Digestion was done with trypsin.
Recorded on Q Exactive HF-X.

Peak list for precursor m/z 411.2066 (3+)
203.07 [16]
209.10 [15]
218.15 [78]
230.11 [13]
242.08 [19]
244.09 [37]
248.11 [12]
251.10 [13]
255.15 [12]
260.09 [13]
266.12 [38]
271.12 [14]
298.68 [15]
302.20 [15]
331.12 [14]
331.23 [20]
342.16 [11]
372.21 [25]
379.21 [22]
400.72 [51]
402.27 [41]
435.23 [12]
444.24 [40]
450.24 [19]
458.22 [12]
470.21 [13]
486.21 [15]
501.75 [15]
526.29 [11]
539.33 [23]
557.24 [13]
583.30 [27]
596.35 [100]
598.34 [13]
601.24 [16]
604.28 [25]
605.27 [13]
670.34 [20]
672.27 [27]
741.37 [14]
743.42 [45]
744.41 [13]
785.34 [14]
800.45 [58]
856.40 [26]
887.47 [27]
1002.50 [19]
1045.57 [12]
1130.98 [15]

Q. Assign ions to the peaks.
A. 218.15: y2, 230.11: b3, 244.09: internal GAD, 298.68: y6++, 331.23: y3, 372.21: y7++, 379.21: internal GHAL, 400.72: y8++, 402.27: y4, 435.23: y9-H2O++, 444.24: y9++, 501.75: y10++, 539.33: y5, 596.35: y6, 743.42: y7, 800.45: y8, 887.47: y9, 1002.50: y10

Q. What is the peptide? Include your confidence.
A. TGADSGFGHALAK
Match probability: 99%

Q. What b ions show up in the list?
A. b3.

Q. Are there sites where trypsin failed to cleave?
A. No site was missed.

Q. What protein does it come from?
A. Estradiol 17-beta-dehydrogenase 2 (Hsd17b2, Q62730), residues 89 to 101.

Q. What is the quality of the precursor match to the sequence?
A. The calculated m/z comes out at 411.2070, for an error of -1.1 ppm.